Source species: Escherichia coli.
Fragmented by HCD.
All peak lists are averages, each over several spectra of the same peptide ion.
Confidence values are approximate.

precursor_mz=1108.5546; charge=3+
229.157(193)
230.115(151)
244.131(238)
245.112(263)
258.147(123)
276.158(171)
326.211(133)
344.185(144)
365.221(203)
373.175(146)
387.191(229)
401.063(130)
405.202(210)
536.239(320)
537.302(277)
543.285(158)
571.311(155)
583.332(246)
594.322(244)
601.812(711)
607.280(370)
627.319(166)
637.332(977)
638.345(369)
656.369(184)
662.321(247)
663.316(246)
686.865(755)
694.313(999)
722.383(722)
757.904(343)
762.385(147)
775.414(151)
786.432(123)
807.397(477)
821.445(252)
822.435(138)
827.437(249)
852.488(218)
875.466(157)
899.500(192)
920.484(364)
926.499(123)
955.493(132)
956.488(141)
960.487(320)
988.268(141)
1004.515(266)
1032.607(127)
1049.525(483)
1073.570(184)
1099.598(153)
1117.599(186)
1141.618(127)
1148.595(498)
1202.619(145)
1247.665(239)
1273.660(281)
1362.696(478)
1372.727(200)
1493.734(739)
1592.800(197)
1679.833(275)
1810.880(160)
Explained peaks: [(276.16, "y2 +EK"), (405.20, "y3 +E"), (536.24, "y4 +M"), (607.28, "y5 +A"), (694.31, "y6 +S"), (807.40, "y7 +I"), (920.48, "y8 +L"), (1049.53, "y9 +E"), (1148.60, "y10 +V"), (1247.67, "y11 +V"), (1362.70, "y12 +D"), (1493.73, "y13 +M"), (1592.80, "y14 +V"), (1679.83, "y15 +S"), (1810.88, "y16 +M"), (258.15, "y2-H2O"), (387.19, "y3-H2O")]
Call: MSITK[Acetyl]DQIIEAVAAMSVMDVVELISAMEEK (prob. 0.85); else [Acetyl]-MSITKDQIIEAVAAMSVMDVVELISAMEEK (prob. 0.10)
Same sequence; the site is what is uncertain.
PTMs: acetylation on K5; Explained intensity: 35%; Backbone bonds with an ion: 15 of 29; Protein's organism: Escherichia coli